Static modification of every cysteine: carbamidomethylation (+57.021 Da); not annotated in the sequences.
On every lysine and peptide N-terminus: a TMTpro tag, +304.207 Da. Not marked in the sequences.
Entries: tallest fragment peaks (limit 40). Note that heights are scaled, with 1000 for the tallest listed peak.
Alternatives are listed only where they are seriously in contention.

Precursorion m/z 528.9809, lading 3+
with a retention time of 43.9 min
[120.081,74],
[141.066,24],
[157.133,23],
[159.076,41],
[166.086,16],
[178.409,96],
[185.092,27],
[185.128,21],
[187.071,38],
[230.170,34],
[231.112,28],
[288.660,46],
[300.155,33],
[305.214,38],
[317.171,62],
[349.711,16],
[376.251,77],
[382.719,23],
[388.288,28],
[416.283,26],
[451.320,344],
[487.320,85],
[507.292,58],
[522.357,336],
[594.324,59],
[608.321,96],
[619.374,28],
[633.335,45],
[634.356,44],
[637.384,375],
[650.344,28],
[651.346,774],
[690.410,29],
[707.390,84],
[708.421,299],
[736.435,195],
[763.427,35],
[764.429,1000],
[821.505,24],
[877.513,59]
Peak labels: 157.133 is internal IA-28 | 159.076 is internal AD-28 | 185.128 is internal IA | 187.071 is internal AD | 300.155 is internal IAD | 305.214 is tag ion | 376.251 is b1 | 451.320 is y1 | 507.292 is b2 | 522.357 is y2 | 594.324 is b3 | 619.374 is y3-18 | 633.335 is b4-18 | 637.384 is y3 | 651.346 is b4 | 690.410 is y4-18 | 708.421 is y4 | 736.435 is a5 | 764.429 is b5 | 821.505 is y5 | 877.513 is b6
Candidates, best first:
1. AMSGLIADAK: 99%
PTMs: only the fixed ones
Elemental formula: C57[13C]14H123N13[15N]4O20S
Calculated monoisotopic mass: 1583.9202 Da
Precursor error: +0.4 ppm
Share of listed intensity explained: 82%
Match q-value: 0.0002
Protein match: Proteasome subunit alpha type-5 (PSMA5, P28066)
Protein positions: 77-86
Taxon: Homo sapiens
Termini: one end was not made by the enzyme

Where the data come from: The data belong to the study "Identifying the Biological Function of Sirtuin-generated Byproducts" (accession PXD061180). The sample derives from Homo sapiens. Conditions of this sample: strain: HCT116; material: cell lysate; extract: soluble fraction after 48-58 °C heat gradient; multiplexed treatments: water control, O-acetyl-ADP-ribose, ADP-ribose, nicotinamide, NAD, AMP (1 mM each). Peptides were produced with trypsin as the protease. The fragmentation method was HCD, and the measurements were made on Orbitrap Fusion Lumos.